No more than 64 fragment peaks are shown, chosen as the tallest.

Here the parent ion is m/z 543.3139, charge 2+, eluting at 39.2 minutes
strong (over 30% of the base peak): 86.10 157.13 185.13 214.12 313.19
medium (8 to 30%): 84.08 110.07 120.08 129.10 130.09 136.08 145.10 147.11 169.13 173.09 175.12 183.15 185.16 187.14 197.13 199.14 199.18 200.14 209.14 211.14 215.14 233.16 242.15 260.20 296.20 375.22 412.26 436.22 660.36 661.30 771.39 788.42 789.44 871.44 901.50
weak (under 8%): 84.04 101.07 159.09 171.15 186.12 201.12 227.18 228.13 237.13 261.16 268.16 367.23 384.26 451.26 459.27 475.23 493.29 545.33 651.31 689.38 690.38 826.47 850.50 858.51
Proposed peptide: ALIQDAVDIK
Conf.: 99%
Competing matches: none in contention
Mods: none
Elemental formula: C48H84N12O16
Monoisotopic mass: 1084.6128 Da
Matched intensity: 34%
Protein match: Cytochrome P450 (PSYICH_LOCUS11679, A0A9P0D363)
Precursor neutral mass: 1084.613 Da
Peak annotations: imm. Q-NH3 = 84.04; imm. K-NH3 = 84.08; imm. L/I = 86.10; imm. Q = 101.07; y1-H2O = 129.10; y1-NH3 = 130.09; y1 = 147.11; a2 = 157.13; b2 = 185.13; y2 = 260.20; y3 = 375.22; y8++ = 451.26; y5 = 545.33; y6 = 660.36; y7-NH3 = 771.39; y7 = 788.42; y8 = 901.50

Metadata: This one is from Psylliodes chrysocephalus. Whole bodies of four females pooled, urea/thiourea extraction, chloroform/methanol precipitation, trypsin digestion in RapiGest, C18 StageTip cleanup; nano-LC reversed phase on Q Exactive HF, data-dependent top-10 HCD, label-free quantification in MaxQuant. Conditions of this sample: material: whole body, adult females (pool of 4). Cleaved with trypsin. Which fragmentation method? HCD.